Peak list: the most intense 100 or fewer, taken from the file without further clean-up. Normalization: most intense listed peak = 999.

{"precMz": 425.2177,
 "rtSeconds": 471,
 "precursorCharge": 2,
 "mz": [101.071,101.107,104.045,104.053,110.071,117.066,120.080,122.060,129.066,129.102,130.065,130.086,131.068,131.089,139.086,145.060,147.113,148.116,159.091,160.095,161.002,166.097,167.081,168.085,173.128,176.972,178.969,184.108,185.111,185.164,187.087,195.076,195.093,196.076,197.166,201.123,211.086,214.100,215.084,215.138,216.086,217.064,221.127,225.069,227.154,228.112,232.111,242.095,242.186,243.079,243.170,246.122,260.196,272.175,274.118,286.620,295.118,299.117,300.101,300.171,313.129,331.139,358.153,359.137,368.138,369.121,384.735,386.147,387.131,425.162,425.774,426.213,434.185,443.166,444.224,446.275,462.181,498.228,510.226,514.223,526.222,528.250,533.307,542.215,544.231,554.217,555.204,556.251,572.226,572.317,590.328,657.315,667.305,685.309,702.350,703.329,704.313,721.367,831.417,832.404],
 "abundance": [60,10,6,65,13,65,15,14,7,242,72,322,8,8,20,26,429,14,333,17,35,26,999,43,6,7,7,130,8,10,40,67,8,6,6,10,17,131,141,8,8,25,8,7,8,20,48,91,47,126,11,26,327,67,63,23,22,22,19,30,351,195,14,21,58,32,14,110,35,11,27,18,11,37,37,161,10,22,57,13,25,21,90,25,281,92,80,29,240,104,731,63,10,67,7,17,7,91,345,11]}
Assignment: QMGSWLK
How sure: 0.99
Modifications: none | Molecular formula: C38H60N10O10S | Theoretical neutral mass: 848.4215 Da | Mass error: -0.7 ppm | Neutral mass: 848.421 Da | Residues whose order the peaks leave open: none
Identified fragments:
  101.07 a1
  101.11 Imm-K
  104.05 Imm-M
  117.07 internal GS-CO
  129.10 y1-H2O
  130.09 y1-NH3
  131.09 y1-NH3 M+1
  145.06 internal GS
  147.11 y1
  148.12 y1 M+1
  159.09 Imm-W
  160.10 Imm-W M+1
  232.11 a2
  242.10 b2-H2O
  242.19 y2-H2O
  243.08 b2-NH3
  243.17 y2-NH3
  246.12 internal SW-CO
  260.20 y2
  272.18 internal WL-CO
  274.12 internal SW
  299.12 b3-H2O
  300.10 b3-NH3
  300.17 internal WL
  313.13 internal GSW-H2O
  331.14 internal GSW
  386.15 b4-H2O
  387.13 b4-NH3
  444.22 internal GSWL
  446.28 y3
  462.18 internal MGSW
  533.31 y4
  572.23 b5-H2O
  572.32 y5-H2O
  590.33 y5
  685.31 b6-H2O
  721.37 y6

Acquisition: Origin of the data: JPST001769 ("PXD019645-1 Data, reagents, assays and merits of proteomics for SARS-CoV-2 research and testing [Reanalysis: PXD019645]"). Cell line proteomes, likely fractionated for deep coverage and in part stable isotope labelled; LC-MS/MS on Orbitrap Fusion Lumos; reprocessed with MaxQuant. The digest was prepared with trypsin. Instrument used: Orbitrap Fusion Lumos.